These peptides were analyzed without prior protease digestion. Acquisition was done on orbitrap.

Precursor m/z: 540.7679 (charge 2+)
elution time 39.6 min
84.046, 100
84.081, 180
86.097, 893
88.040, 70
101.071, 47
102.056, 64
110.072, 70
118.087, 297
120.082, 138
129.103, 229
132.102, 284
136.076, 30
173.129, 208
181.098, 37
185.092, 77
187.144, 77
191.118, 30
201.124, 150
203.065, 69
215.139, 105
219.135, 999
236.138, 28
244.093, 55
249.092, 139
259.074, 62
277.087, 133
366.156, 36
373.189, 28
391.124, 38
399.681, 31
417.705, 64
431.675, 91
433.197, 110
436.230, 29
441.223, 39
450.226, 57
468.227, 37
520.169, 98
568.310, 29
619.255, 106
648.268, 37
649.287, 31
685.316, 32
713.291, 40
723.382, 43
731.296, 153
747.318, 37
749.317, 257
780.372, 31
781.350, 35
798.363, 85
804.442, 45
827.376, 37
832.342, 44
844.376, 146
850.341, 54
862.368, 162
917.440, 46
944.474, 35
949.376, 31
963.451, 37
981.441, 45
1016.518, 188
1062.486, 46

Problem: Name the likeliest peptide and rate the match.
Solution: M[Oxidation]ENEKTITV, probability 99%

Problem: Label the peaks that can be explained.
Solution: y1 (118.087), y2 (219.135), y7 (804.442), b2 (277.087), b4 (520.169), b5 (648.268), b6 (749.317), b8 (963.451), y2-H2O (201.124), b2-H2O (259.074), b6-CH4SO (685.316), b6-H2O^2+ (366.156), a2 (249.092), internal-TI-CO (187.144), internal-TI (215.139), internal-EN (244.093), imm(E-H2O) (84.046), imm(K-NH3) (84.081), imm(L/I) (86.097), imm(E) (102.056)

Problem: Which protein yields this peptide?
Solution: Receptor-type tyrosine-protein phosphatase eta (PTPRJ, Q12913), residues 157 to 165.